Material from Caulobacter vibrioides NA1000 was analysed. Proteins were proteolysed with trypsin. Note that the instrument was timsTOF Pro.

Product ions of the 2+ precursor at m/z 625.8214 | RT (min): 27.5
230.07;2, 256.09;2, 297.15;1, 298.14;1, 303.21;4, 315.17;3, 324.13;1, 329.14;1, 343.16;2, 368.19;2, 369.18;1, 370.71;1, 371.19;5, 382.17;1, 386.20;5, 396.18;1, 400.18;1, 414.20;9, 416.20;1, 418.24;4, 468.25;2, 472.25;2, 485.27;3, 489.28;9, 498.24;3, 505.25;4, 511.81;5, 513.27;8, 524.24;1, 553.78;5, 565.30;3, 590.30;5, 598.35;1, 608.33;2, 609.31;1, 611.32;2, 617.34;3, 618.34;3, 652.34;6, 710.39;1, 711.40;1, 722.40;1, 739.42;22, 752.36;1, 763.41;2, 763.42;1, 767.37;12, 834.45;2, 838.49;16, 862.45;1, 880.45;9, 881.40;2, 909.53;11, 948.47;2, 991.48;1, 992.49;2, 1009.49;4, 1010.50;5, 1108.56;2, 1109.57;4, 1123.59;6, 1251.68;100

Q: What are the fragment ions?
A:
y2: 303.21
b4: 371.19
y3: 418.24
y8(2+): 505.25
y4: 565.30
y10(2+): 590.30
y5: 652.34
y6: 767.37
y7-H2O: 862.45
y7: 880.45
y8-H2O: 991.48
y8: 1009.49
y9: 1108.56

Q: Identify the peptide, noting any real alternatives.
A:
* AAVELDSFDRK - near certain

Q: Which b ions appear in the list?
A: b4.